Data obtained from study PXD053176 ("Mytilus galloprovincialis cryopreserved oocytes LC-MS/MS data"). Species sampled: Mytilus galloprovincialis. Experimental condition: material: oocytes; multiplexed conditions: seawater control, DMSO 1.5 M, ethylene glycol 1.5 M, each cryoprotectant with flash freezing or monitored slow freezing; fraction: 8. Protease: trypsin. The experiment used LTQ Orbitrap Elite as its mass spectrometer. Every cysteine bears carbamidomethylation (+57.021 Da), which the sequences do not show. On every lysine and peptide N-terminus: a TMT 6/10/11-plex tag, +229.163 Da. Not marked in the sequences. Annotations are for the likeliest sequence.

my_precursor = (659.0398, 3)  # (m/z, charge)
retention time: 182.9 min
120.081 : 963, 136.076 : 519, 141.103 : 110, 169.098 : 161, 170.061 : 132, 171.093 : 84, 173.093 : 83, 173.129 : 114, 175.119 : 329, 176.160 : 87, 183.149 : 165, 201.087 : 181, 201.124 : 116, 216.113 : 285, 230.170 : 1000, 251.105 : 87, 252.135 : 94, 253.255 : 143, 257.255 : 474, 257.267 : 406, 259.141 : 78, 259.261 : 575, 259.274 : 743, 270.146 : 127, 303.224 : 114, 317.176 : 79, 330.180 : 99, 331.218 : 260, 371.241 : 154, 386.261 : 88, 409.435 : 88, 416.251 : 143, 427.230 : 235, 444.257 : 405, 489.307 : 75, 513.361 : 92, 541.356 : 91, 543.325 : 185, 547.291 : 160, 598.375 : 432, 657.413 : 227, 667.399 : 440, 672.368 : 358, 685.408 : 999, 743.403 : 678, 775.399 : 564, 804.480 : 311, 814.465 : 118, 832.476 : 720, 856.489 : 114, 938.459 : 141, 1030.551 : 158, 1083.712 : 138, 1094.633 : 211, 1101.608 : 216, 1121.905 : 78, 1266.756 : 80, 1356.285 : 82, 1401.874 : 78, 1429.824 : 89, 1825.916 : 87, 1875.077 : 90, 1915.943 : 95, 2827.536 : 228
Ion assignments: 175.119 (y1), 444.257 (y4), 543.325 (y5), 672.368 (y6), 743.403 (y7), 856.489 (y8), 1030.551 (y10), 331.218 (b1), 541.356 (b3), 598.375 (b4), 685.408 (b5), 832.476 (b6), 259.141 (y2-NH3), 330.180 (y3-NH3), 427.230 (y4-NH3), 667.399 (b5-H2O), 814.465 (b6-H2O), 1101.608 (b9-H2O), 303.224 (a1), 513.361 (a3), 657.413 (a5), 804.480 (a6), 141.103 (internal PA-CO), 169.098 (internal PA), 173.093 (internal AT), 173.129 (internal LS-CO), 201.087 (internal AE), 201.124 (internal LS), 252.135 (internal PAT-H2O), 270.146 (internal PAT), 120.081 (Imm-F), 230.170 (cleaved tag)
Best candidate: TPIGSFLSSLAEVPATR
How sure: almost certain
Next best: nothing close
Modified residues: only the fixed ones; Calculated mass: 1974.0989 Da; Error: -0.7 ppm; Intensity explained: 60%